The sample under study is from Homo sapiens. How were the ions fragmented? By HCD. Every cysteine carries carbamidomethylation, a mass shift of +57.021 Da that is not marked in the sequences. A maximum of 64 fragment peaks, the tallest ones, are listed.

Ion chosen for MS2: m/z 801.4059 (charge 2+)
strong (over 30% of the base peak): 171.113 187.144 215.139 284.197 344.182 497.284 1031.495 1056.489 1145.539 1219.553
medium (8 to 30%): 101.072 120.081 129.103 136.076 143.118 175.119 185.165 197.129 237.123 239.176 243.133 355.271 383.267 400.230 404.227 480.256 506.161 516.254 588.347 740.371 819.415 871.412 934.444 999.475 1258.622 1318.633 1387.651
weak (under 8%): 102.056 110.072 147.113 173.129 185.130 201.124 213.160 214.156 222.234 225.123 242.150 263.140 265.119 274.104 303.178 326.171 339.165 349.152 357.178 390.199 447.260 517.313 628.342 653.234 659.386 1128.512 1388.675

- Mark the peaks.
  y9 at 1031.495, a2 at 187.144, b2 at 215.139, b3 at 344.182, y10 at 1145.539, y7 at 819.415, y1 at 175.119, y11 at 1258.622, y3 at 404.227, b2-H2O at 197.129, y9 2+ at 516.254, IE internal at 243.133, imm Q at 101.072, y8 at 934.444, y5 at 588.347, y6 at 659.386, EIN-H2O internal at 339.165, AI internal at 185.130, y4 at 517.313, y2 at 303.178, IE-H2O internal at 225.123, y10-NH3 at 1128.512, EIN internal at 357.178, imm E at 102.056, b3-H2O at 326.171

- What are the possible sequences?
  TIEINPDCAAITQR
Certainty: good, 90%

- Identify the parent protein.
  Catechol O-methyltransferase (COMT, P21964), residues 138 to 151.

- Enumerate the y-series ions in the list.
  y1, y2, y3, y4, y5, y6, y7, y8, y9, y10 and y11.

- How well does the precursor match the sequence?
  The error is +5.8 ppm, given a calculated m/z of 801.4012.